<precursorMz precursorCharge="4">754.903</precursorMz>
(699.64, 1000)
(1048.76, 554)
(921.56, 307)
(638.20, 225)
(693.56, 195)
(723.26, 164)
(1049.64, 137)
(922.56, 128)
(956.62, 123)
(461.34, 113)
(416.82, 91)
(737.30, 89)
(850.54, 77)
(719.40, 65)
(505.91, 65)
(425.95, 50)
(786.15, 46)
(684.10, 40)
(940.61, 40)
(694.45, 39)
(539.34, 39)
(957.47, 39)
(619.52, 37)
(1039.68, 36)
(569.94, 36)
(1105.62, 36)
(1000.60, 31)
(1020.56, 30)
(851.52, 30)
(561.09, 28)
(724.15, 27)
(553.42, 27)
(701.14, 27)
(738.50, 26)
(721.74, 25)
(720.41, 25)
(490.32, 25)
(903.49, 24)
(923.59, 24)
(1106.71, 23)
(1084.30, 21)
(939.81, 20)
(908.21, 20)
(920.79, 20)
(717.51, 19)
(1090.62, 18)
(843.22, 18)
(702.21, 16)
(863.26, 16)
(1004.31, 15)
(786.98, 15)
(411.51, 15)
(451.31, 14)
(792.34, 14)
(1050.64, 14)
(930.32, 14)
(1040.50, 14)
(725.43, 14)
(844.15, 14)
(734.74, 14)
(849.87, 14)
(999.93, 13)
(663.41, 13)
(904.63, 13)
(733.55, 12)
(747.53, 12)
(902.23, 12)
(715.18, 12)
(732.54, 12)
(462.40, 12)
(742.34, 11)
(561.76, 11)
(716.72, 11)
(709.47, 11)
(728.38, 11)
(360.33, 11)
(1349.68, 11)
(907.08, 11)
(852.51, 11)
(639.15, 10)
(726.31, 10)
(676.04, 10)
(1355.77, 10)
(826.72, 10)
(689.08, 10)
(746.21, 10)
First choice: (+304.21)-YAPTIAPSPEDGFEVQPLHPDK(+304.21)
P(correct): 99%
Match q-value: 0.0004
From protein: Sodium- and chloride-dependent glycine transporter 1 (SLC6A9, P48067)
Protein positions: 666-687
Measured neutral mass: 3015.583 Da
Residues whose order the peaks leave open: Y1-A2, P3-T4, P7-S8, P9-D11, G12-F13, E14-V15, P17-K22
Identified fragments:
461.34  b6^2
505.91  y6^2
539.34  b2
569.94  y7^2
638.20  y14^3
684.10  y9^2
693.56  y16-H2O^3
699.64  y16^3
719.40  b4-H2O
720.41  b4-H2O isotope
723.26  y17^3
737.30  b4
738.50  b4 isotope
786.15  y11^2
850.54  b5
851.52  b5 isotope
903.49  b6-H2O
904.63  b6-H2O isotope
921.56  b6
922.56  b6 isotope
956.62  y14^2
1039.68  y16-H2O^2
1048.76  y16^2
1084.30  y17^2
1105.62  b8
1106.71  b8 isotope

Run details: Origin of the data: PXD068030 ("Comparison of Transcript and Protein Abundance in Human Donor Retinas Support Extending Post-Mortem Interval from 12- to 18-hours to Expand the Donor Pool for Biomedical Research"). The biological source of the sample is Homo sapiens. Protein cleavage by trypsin. The fragmentation method was CID, and the measurements were made on Orbitrap Eclipse. Fragment tolerance: 0.5 m/z.